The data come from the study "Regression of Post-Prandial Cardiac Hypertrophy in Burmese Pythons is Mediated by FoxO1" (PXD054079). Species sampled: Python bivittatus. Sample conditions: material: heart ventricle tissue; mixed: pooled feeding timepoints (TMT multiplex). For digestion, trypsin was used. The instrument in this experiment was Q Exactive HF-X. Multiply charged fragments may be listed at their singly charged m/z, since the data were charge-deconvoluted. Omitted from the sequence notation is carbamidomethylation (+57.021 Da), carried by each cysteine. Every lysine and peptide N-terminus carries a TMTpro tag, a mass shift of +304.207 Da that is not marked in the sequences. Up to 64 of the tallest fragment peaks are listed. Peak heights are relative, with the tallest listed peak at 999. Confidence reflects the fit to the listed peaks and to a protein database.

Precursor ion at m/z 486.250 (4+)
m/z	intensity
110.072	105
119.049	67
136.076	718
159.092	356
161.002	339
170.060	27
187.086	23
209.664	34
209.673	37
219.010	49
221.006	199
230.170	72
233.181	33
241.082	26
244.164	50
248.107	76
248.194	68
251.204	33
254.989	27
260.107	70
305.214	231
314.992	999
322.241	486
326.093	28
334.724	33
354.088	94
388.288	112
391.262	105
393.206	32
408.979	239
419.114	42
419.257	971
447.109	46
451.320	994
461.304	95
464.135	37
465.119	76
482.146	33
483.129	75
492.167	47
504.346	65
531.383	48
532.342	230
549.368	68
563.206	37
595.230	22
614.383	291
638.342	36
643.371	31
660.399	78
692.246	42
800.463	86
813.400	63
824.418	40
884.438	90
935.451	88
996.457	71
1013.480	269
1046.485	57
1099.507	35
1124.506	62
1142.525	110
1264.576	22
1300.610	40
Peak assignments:
136.076 → Y immonium
159.092 → W immonium
305.214 → intact tag
354.088 → int E[Cation:Al]AE
391.262 → a1
419.257 → b1
451.320 → y1
482.146 → int QE[Cation:Al]AE
483.129 → int E[Cation:Al]AEE
504.346 → a2
532.342 → b2
614.383 → y2
643.371 → b3-NH3
660.399 → b3
800.463 → y3
813.400 → b4
884.438 → b5
996.457 → b6-NH3
1013.480 → b6
1124.506 → b7-H2O
1142.525 → b7
1264.576 → y7-H2O
Suggested sequence: NLQEAEEWYK + an aluminium ion in place of three protons (+23.958 Da) (site open)
Chance of being right: 0.90
Neutral mass: 1940.971 Da